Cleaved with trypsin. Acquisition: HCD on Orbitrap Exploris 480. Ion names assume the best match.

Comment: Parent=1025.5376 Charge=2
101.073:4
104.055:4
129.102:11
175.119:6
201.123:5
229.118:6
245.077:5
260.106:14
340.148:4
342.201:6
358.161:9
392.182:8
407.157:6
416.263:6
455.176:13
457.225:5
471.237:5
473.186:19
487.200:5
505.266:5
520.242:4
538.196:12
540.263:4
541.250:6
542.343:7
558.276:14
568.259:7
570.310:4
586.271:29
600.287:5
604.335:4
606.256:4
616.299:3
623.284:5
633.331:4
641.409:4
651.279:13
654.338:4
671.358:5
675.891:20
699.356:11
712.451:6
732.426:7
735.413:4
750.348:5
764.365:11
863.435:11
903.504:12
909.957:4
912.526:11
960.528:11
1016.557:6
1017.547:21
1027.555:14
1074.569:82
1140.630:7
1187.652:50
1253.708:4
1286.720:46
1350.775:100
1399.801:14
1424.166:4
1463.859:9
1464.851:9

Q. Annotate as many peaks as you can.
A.
y1 175.119
y4 416.263
y7 735.413
y9 903.504
y10 960.528
y11 1017.547
y12 1074.569
y13 1187.652
y14 1286.720
y15 1399.801
b2 260.106
b4 538.196
b5 651.279
b6 764.365
b7 863.435
a5 623.284
int. DLI 342.201
int. YDL 392.182
int. QYD 407.157
int. YDLI 505.266
int. QYDL 520.242
imm M 104.055

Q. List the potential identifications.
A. MQYDLIVIGGGPAGYVGAIR, strong
Probable second peptide in the scan: EVEDLLPLLDAEAVAARPK (2+), giving b2 229.118, b3 358.161, b4 473.186, y5 542.343, b5 586.271, y6 641.409, b6 699.356, y7 712.451, y9 912.526, y10 1027.555, y11 1140.630, y13 1350.775, y14 1463.859